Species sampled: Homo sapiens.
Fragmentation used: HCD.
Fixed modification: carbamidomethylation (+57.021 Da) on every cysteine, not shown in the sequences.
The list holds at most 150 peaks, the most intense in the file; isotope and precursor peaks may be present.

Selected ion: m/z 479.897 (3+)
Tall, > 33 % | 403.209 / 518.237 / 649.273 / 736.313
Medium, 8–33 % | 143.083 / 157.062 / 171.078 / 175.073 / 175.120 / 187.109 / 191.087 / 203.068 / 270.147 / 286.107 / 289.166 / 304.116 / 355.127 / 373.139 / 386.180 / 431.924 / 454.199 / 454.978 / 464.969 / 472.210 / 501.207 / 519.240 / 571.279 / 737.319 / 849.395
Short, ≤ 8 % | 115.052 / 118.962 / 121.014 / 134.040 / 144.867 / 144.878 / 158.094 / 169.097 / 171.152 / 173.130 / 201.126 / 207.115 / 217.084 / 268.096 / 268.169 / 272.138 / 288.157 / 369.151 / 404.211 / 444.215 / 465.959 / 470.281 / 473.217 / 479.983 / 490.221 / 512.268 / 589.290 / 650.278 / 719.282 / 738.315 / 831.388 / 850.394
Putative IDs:
* SDTSVVLSMDNNR, very strong
Mods: none | Calculated monoisotopic mass: 1436.6566 Da | Cleavages seen: 10 of 12 | Stretches of unproven order: S1-D2, S4-V5
Labelled peaks: 158.094 = y1-17, 169.097 = internal SV-18, 173.130 = internal LS-28, 175.073 = a2, 175.120 = y1, 187.109 = internal SV, 201.126 = internal LS, 203.068 = b2, 217.084 = internal DT, 270.147 = internal TSV-18, 272.138 = y2-17, 286.107 = b3-18, 288.157 = internal TSV, 289.166 = y2, 304.116 = b3, 373.139 = b4-18, 386.180 = y3-17, 403.209 = y3, 404.211 = y3+i, 472.210 = b5-18, 473.217 = b5-18+i, 490.221 = b5, 501.207 = y4-17, 518.237 = y4, 519.240 = y4+i, 571.279 = b6-18, 589.290 = b6, 649.273 = y5, 650.278 = y5+i, 719.282 = y6-17, 736.313 = y6, 737.319 = y6+i, 738.315 = y6+2i, 831.388 = y7-18, 849.395 = y7, 850.394 = y7+i